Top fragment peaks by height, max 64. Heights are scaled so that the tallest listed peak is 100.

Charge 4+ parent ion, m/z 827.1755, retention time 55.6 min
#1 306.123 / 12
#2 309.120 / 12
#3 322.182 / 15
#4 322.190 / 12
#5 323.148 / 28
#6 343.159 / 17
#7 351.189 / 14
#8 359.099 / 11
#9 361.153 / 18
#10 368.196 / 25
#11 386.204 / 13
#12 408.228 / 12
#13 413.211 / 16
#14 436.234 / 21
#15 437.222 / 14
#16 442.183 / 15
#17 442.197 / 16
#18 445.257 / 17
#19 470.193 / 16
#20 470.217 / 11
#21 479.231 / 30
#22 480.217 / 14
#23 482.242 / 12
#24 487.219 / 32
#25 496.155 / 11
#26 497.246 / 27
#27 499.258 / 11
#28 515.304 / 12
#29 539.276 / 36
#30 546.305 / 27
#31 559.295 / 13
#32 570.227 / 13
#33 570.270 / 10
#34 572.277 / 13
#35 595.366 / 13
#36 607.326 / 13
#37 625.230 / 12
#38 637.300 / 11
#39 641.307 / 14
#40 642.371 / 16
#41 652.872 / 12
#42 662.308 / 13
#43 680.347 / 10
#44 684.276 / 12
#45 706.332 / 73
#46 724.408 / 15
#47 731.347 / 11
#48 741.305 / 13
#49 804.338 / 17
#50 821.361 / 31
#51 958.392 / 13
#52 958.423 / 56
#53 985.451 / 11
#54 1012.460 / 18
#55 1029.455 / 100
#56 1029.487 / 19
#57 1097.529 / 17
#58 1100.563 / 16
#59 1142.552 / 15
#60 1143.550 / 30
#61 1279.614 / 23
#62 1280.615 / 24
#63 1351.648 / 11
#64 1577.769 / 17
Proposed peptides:
- GTVQGGGLTKVGSDNLLMINAHIAHDC(cam)TVGNR [highly likely]
Chemical formula: C137H229N45O46S2
Monoisotopic mass: 3304.6405 Da
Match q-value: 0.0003
Neutral mass: 3304.673 Da
Annotation:
- 445.26: y4
- 546.31: y5
- 706.33: y6
- 821.36: y7
- 958.42: y8
- 1029.46: y9
- 1142.55: y10
- 1279.61: y11
- 1577.77: y14
- 570.27: y15^3+
- 386.20: b4
- 804.34: y7-NH3
- 368.20: b4-H2O
- 482.24: b6-H2O
- 322.19: int. AHI
- 323.15: int. NAH
- 436.23: int. INAH
- 1280.62: y11 isotope

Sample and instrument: Digestion was done with trypsin.